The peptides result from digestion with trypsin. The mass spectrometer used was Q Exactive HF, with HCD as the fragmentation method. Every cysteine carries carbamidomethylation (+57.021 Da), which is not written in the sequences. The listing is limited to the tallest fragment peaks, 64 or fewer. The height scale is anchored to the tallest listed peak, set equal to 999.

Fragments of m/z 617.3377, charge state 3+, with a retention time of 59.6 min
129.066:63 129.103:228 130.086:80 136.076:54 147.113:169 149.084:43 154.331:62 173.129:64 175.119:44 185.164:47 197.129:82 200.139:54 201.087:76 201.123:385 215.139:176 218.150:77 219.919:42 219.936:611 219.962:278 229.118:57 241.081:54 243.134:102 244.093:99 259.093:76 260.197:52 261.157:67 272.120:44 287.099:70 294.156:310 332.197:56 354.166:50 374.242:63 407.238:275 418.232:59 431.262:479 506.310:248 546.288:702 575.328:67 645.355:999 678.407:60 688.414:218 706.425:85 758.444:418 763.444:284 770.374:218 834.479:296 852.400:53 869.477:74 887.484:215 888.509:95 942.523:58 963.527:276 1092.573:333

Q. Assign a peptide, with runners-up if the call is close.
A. GVHLVSIGAEEIVDGNLK (confidence 99%)

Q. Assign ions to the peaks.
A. 147.11 = y1, 260.20 = y2, 374.24 = y3, 431.26 = y4, 546.29 = y5, 645.36 = y6, 758.44 = y7, 887.48 = y8, 294.16 = b3, 407.24 = b4, 506.31 = b5, 706.43 = b7, 763.44 = b8, 834.48 = b9, 963.53 = b10, 1092.57 = b11, 130.09 = y1-17, 869.48 = y8-18, 575.33 = b6-18, 688.41 = b7-18, 129.10 = a2, 129.07 = internal GA, 173.13 = internal SI-28, 201.09 = internal AE, 201.12 = internal SI, 215.14 = internal EI-28, 241.08 = internal EE-18, 243.13 = internal EI, 259.09 = internal EE, 287.10 = internal DGN

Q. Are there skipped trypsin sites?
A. The peptide contains none.